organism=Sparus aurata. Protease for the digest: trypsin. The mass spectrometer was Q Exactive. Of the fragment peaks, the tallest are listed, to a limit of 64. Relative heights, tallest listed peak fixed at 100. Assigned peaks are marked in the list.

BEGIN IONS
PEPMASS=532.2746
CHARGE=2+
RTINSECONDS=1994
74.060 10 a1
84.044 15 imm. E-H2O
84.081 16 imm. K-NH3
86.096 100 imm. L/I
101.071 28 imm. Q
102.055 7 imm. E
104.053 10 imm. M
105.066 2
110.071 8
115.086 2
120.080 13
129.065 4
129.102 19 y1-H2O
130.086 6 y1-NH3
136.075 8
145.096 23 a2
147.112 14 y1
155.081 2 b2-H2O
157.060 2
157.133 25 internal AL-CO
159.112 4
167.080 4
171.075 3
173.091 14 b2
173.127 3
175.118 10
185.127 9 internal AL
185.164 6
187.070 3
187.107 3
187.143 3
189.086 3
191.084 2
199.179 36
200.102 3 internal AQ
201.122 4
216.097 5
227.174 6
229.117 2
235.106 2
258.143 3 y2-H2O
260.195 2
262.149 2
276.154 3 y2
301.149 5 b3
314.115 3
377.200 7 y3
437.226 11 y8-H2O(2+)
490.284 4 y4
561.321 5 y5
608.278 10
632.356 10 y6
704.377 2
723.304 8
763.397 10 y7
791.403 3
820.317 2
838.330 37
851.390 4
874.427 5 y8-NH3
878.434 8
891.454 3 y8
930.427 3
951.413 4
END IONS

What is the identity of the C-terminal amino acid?
Lysine (K).

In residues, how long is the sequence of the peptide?
The peptide has 10 residues.

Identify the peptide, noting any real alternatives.
TAQMAALTEK - 99%
Probably co-isolated: LIDDTNMSR, charge 2, m/z 532.76; its peaks: y1 = 175.118, b2 = 227.174, y2 = 262.149, y5 = 608.278, y6 = 723.304, y7 = 838.330, y8 = 951.413